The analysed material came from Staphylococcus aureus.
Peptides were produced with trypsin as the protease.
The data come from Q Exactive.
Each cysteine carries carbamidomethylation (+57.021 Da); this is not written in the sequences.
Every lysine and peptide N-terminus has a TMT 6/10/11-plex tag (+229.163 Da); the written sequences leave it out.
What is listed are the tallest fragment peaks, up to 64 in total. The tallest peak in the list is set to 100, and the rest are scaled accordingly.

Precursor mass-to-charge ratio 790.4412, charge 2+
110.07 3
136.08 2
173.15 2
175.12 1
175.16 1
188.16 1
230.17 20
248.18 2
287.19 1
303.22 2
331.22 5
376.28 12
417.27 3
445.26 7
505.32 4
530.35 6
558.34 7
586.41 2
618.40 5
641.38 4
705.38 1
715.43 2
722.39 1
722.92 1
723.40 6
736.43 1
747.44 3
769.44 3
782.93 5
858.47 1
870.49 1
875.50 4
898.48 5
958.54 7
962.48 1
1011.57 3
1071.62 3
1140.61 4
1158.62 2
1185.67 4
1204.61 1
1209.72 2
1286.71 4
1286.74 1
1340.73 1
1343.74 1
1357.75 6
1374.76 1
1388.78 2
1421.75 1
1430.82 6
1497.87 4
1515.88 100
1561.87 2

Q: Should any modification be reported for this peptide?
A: Yes. Mods: oxidation on M4.

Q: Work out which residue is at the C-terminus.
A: Lysine (K)

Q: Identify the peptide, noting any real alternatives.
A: TNLM[+15.9949]QELEK, almost certain

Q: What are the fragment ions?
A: 230.17 = whole tag, 376.28 = y1, 958.54 = y6-CH4SO, 445.26 = b2, 558.34 = b3, 530.35 = a3, 618.40 = y3, 331.22 = b1, 898.48 = b6-CH4SO, 875.50 = y5, 1140.61 = b8-CH4SO, 505.32 = y2, 641.38 = b4-CH4SO, 1185.67 = y8-CH4SO, 417.27 = a2, 747.44 = y4, 769.44 = b5-CH4SO, 1011.57 = b7-CH4SO, 1071.62 = y7-CH4SO, 303.22 = a1, 962.48 = b6, 1204.61 = b8, 705.38 = b4

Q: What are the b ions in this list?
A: b1, b2, b3, b4, b6 and b8.

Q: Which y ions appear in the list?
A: y1, y2, y3, y4 and y5.

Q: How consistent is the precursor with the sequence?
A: m/z calculated: 790.4419. Resulting error: -0.9 ppm.

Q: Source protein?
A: Signal recognition particle receptor FtsY (ftsY, A0ABD6JHV9), residues 284 to 292 (not unique: other genes encoding it, 1).